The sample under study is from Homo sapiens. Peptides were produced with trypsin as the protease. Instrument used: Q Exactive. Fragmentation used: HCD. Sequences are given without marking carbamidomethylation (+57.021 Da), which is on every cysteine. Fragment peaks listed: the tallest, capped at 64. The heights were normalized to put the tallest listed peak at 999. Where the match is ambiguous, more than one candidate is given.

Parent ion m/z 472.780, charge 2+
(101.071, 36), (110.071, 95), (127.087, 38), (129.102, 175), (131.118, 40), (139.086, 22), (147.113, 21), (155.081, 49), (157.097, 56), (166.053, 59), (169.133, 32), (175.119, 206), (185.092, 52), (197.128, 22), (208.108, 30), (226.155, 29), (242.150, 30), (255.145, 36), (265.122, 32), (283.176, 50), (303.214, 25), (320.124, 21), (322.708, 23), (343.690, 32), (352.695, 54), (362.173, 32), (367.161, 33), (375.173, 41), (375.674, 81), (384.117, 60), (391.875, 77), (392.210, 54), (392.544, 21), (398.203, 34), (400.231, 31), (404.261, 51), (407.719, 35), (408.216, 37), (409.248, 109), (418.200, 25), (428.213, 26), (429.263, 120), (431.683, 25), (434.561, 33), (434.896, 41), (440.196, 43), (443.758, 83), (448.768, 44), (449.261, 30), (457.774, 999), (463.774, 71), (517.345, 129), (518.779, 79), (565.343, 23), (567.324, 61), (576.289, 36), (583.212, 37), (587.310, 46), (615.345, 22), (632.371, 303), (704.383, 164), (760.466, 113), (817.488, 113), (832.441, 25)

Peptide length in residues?
Peptide length = 8 residues.

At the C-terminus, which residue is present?
Arginine, i.e. R.

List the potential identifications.
  LQAITDKR, 85%
  other, 15%

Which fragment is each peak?
y1 = 175.119; y2 = 303.214; y5 = 632.371; b2 = 242.150; y3-H2O = 400.231; y5-NH3 = 615.345; y6-NH3^2 = 343.690; y7-NH3^2 = 407.719; b4-NH3 = 409.248; precursor-H2O^2 = 463.774; imm Q = 101.071; y7-NH3^2 13C = 408.216